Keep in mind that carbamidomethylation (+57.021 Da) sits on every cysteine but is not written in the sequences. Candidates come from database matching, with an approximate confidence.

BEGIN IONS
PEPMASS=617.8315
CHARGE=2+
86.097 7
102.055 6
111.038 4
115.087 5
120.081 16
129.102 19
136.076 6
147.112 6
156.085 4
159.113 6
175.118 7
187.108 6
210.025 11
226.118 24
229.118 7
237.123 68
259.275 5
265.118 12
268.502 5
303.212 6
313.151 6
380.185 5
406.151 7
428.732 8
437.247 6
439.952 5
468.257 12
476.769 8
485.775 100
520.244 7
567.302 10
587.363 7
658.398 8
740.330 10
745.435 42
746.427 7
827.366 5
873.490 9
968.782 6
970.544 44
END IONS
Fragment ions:
  147.112 y1 +K
  303.212 y2 +R
  587.363 y5 +GNI
  658.398 y6 +A
  745.435 y7 +S
  873.490 y8 +Q
  437.247 y8²⁺
  970.544 y9 +P
  485.775 y9²⁺
  567.302 y10²⁺ +Y
  265.118 b2 +TY
  129.102 y1-H2O
  428.732 y8-NH3²⁺
  476.769 y9-H2O²⁺
  237.123 a2
  226.118 internal PQ
  313.151 internal PQS
  86.097 immonium L/I
  136.076 immonium Y
Sequence: TYPQSAGNIRK, probability 0.99
Modifications: none; Formula: C53H87N17O17; Theoretical neutral mass: 1233.6466 Da; Matched intensity: 73%; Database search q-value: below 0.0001; Neutral mass: 1233.648 Da

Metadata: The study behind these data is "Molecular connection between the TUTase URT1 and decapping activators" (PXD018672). The sample was sourced from Arabidopsis thaliana. Digest: trypsin.